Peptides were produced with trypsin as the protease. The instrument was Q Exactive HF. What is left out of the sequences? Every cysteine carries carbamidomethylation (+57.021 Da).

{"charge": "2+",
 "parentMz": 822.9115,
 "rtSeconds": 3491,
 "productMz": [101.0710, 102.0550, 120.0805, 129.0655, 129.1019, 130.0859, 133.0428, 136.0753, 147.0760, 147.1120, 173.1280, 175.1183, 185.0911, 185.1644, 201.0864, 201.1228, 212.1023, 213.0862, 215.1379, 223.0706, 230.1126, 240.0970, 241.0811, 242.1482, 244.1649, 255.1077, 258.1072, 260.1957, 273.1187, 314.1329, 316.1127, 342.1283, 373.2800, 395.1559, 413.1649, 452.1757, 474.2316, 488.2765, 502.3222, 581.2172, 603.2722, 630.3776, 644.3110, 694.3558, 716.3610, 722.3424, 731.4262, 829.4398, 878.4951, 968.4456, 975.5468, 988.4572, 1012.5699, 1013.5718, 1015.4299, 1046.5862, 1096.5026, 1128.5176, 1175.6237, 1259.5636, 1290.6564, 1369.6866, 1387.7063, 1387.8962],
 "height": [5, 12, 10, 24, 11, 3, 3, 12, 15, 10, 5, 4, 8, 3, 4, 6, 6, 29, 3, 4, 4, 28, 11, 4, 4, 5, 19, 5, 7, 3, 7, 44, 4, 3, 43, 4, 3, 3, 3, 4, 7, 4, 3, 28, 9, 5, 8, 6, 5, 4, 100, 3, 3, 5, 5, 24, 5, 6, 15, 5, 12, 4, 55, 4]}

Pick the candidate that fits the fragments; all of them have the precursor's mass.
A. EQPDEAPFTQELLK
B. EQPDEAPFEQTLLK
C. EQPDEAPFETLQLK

Answer A: EQPDEAPFTQELLK.

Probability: 99%
Peak labels:
  101.0710 imm Q
  102.0550 a1
  120.0805 imm F
  129.1019 y1-H2O
  130.0859 y1-NH3
  147.1120 y1
  185.0911 PD-CO internal
  201.0864 EA internal
  213.0862 PD internal
  230.1126 a2
  240.0970 b2-H2O
  241.0811 b2-NH3
  258.1072 b2
  260.1957 y2
  316.1127 DEA internal
  342.1283 PDE internal
  373.2800 y3
  413.1649 PDEA internal
  452.1757 b4-H2O
  474.2316 PFTQ internal
  488.2765 y8++
  502.3222 y4
  581.2172 b5-H2O
  603.2722 PFTQE internal
  630.3776 y5
  694.3558 y12++
  716.3610 PFTQEL internal
  731.4262 y6
  878.4951 y7
  975.5468 y8
  1015.4299 b9
  1046.5862 y9
  1175.6237 y10
  1290.6564 y11
  1369.6866 y12-H2O
  1387.7063 y12